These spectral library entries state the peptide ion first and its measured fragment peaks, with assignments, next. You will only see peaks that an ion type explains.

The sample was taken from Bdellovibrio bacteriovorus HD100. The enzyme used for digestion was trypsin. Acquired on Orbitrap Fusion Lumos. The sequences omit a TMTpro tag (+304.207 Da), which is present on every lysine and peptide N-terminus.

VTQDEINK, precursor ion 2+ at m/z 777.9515
1151.622 <517> y7
1104.590 <238> b7
1050.577 <173> y6
1033.555 <58> y6-NH3
990.548 <375> b6
962.546 <72> a6
922.516 <230> y5
877.458 <594> b5
807.490 <462> y4
768.945 <103> parent-H2O 2+
748.415 <573> b4
678.446 <235> y3
633.391 <184> b3
565.363 <671> y2
548.335 <79> y2-NH3
505.331 <235> b2
451.320 <438> y1
404.283 <999> b1
376.288 <381> a1
305.215 <361> intact tag
Conf.: high, 99%

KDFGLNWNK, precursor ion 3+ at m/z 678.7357
1283.752 <91> b6
1056.639 <78> b4
1035.585 <93> y6
865.485 <232> y4
852.541 <93> b2
751.444 <312> y3
642.383 <286> b6 2+
585.363 <195> b5 2+
565.362 <551> y2
528.820 <247> b4 2+
451.320 <999> y1
426.775 <397> b2 2+
305.215 <271> intact tag
Conf.: high, 99%

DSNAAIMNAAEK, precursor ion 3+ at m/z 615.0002
1007.513 <48> b7
967.519 <38> y6
950.490 <29> y6-NH3
876.472 <317> b6
859.445 <12> b6-NH3
848.477 <31> a6
836.477 <108> y5
819.456 <33> y5-NH3
763.388 <999> b5
746.362 <26> b5-NH3
735.393 <62> a5
722.435 <103> y4
692.352 <361> b4
664.358 <34> a4
651.398 <324> y3
621.315 <267> b3
580.361 <335> y2
562.351 <65> y2-H2O
507.271 <16> b2
451.319 <385> y1
420.240 <47> b1
359.173 <25> int(IMN)
317.127 <62> int(MNA)
305.214 <53> intact tag
281.679 <14> y2-H2O 2+
246.090 <73> int(MN)
245.131 <14> int(IM)
217.136 <13> int(IM-CO)
Conf.: high, 99%